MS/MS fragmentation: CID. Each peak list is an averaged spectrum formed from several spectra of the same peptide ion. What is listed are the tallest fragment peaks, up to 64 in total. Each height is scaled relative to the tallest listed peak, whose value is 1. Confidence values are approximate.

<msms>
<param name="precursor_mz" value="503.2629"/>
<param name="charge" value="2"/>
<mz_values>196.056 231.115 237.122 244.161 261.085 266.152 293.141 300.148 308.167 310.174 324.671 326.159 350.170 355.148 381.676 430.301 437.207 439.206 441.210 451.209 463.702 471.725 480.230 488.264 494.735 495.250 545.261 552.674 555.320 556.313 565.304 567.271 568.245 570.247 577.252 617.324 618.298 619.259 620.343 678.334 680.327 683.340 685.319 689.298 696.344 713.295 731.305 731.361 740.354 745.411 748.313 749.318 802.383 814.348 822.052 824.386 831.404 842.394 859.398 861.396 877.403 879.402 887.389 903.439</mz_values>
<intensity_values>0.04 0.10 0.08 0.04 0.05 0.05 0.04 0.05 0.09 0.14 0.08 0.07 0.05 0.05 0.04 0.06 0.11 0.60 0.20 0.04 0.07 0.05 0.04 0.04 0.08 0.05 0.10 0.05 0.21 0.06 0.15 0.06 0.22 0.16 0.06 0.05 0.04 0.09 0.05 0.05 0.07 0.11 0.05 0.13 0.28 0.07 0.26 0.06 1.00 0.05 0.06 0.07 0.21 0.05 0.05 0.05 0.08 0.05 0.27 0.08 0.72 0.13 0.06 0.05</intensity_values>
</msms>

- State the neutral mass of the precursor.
  Taking the proton mass 1.00728 off the m/z and then multiplying by 2 gives 1004.511 Da.

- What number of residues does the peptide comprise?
  Number of residues: 8.

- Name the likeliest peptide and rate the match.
  KHGIEMYK
Assignment confidence: near certain

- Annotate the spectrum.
  740.354  y6
877.403  y7
439.206  y7++
696.344  b6
859.398  b7
441.210  y3
570.247  y4
565.304  b5
310.174  y2
683.340  y5
437.207  internal HGIE
308.167  internal HGI
494.735  precursor-NH3++
831.404  a7
300.148  internal GIE
266.152  b2
842.394  b7-NH3
678.334  b6-H2O
261.085  internal EM
293.141  y2-NH3

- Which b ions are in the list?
  b2, b5, b6 and b7.

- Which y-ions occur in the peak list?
  y2, y3, y4, y5, y6 and y7.

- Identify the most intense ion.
  m/z: 740.354 | Ion: y6 | Description: the last 6 residues (GIEMYK), charge 1+